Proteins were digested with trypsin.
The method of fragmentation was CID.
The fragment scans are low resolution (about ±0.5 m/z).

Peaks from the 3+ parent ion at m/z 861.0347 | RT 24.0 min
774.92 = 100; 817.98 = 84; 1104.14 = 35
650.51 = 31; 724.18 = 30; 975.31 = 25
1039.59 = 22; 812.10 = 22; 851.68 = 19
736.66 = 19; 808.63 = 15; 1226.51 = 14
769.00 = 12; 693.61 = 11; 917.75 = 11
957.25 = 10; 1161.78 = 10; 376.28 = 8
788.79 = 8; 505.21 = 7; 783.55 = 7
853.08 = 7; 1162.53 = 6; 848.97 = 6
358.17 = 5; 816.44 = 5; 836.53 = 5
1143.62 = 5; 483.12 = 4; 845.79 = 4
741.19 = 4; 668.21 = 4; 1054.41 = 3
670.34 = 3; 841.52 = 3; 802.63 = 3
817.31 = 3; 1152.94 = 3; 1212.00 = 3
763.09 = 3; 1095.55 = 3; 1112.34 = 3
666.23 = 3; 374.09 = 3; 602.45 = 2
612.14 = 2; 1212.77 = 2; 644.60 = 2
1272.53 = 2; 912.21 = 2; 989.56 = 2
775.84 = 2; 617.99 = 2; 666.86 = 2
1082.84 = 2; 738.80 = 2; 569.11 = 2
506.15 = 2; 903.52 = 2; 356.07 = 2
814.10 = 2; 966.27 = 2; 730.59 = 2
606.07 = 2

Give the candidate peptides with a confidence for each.
1. [+229.1629]-QPSQADTGEEDS[+79.9663]DEDYEK[+229.1629], probability 0.95

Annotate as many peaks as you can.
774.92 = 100 ?; 817.98 = 84 ?; 1104.14 = 35 ?
650.51 = 31 ?; 724.18 = 30 ?; 975.31 = 25 ?
1039.59 = 22 ?; 812.10 = 22 ?; 851.68 = 19 ?
736.66 = 19 ?; 808.63 = 15 ?; 1226.51 = 14 ?
769.00 = 12 b12-H2O^2; 693.61 = 11 ?; 917.75 = 11 ?
957.25 = 10 b15^2 or b7; 1161.78 = 10 ?; 376.28 = 8 y1
788.79 = 8 ?; 505.21 = 7 y2; 783.55 = 7 y4
853.08 = 7 ?; 1162.53 = 6 ?; 848.97 = 6 ?
358.17 = 5 ?; 816.44 = 5 ?; 836.53 = 5 ?
1143.62 = 5 b9; 483.12 = 4 ?; 845.79 = 4 ?
741.19 = 4 ?; 668.21 = 4 y3; 1054.41 = 3 b17-H3PO4^2
670.34 = 3 b4; 841.52 = 3 ?; 802.63 = 3 ?
817.31 = 3 ?; 1152.94 = 3 ?; 1212.00 = 3 ?
763.09 = 3 ?; 1095.55 = 3 ?; 1112.34 = 3 y17^2
666.23 = 3 ?; 374.09 = 3 ?; 602.45 = 2 ?
612.14 = 2 ?; 1212.77 = 2 ?; 644.60 = 2 ?
1272.53 = 2 b10; 912.21 = 2 ?; 989.56 = 2 ?
775.84 = 2 ?; 617.99 = 2 ?; 666.86 = 2 ?
1082.84 = 2 ?; 738.80 = 2 ?; 569.11 = 2 ?
506.15 = 2 y2 isotope; 903.52 = 2 ?; 356.07 = 2 ?
814.10 = 2 ?; 966.27 = 2 ?; 730.59 = 2 ?
606.07 = 2 ?

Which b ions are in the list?
b4, b9 and b10.

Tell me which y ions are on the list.
y1, y2, y3, y4 and y17.

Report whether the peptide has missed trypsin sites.
Zero missed sites.